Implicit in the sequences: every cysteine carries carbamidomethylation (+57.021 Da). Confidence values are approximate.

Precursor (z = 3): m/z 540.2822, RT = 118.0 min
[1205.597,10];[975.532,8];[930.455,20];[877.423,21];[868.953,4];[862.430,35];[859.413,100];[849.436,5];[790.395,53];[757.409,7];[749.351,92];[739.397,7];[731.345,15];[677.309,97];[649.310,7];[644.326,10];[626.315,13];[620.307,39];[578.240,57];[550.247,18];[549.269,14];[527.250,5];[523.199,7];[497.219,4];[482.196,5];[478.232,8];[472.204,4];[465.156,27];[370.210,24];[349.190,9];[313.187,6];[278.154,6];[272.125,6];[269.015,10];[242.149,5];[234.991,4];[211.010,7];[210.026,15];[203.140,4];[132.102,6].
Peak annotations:
  278.154 y2 +MK
  349.190 y3 +A
  478.232 y4 +E
  549.269 y5 +A
  620.307 y6 +A
  749.351 y7 +Q[Deamidated]
  862.430 y8 +I
  1205.597 y11 +TEL
  644.326 b7
  757.409 b8 +L
  731.345 y7-H2O
  626.315 b7-H2O
  739.397 b8-H2O
  272.125 Q[Deamidated]AA internal
Interpretation: VAGSVTELIQ[Deamidated]AAEAMK
Confidence: 0.99
Calculated mass: 1617.8284 Da; Error: -2.2 ppm; Bond coverage: 9 of 15; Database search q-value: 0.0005; Protein match: Talin-1 (TLN1, Q9Y490); Neutral mass: 1617.825 Da; Order not fixed by the main ion series: V1-V5, T6-E7, M15-K16

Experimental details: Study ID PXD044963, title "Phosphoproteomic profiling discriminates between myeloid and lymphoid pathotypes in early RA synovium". The sample was prepared from Homo sapiens. Experimental condition: material: synovial tissue biopsy; clinical group: rheumatoid arthritis, lymphoid pathotype; treatment: none (treatment-naive); extract: total proteome. enzyme=trypsin. Measurements were performed with Q Exactive as the instrument.